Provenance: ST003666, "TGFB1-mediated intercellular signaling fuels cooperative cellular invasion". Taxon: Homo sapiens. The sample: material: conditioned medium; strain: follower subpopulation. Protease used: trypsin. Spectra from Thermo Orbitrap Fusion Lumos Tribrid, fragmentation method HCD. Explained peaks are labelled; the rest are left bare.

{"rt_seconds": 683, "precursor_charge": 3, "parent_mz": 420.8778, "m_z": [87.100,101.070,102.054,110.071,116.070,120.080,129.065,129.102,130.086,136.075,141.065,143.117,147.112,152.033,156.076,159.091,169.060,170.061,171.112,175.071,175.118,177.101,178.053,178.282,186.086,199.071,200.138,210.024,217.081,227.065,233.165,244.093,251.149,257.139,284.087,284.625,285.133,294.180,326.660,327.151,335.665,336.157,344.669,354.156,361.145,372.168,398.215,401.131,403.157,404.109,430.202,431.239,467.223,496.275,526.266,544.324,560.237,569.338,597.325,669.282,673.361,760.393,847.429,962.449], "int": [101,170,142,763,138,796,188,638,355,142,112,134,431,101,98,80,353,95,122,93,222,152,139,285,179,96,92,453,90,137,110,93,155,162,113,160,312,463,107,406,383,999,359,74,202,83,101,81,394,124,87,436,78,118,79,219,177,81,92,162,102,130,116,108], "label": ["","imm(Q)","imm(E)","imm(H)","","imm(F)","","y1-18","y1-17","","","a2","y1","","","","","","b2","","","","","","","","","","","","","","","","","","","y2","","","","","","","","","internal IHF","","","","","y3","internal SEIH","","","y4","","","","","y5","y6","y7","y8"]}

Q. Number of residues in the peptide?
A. Its length is 11 residues.

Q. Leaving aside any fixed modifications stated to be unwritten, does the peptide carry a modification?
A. No modifications to list.

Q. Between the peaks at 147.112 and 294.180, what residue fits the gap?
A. Measured gap 147.068 versus residue mass 147.068: a match to phenylalanine (F).

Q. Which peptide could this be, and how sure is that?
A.
  IGQDSSEIHFK (prob. 99%)